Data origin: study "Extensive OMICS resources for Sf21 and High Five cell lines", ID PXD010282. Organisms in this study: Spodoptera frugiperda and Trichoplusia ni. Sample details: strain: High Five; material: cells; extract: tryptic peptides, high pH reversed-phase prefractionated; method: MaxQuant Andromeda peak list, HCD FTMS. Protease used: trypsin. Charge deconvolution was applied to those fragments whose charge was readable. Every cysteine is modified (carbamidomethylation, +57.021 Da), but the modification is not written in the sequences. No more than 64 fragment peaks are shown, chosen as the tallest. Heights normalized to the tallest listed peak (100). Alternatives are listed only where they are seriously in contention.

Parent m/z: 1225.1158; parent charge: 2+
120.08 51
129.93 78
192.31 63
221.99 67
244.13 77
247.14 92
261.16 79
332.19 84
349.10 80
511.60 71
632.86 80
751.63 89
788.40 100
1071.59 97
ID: VFISSADDGPELFAVQLVNDANK - 0.60
Ions assigned:
120.08 51 imm F
129.93 78 n/a
192.31 63 n/a
221.99 67 n/a
244.13 77 y2-NH3
247.14 92 b2
261.16 79 y2
332.19 84 y3
349.10 80 n/a
511.60 71 n/a
632.86 80 n/a
751.63 89 n/a
788.40 100 n/a
1071.59 97 y10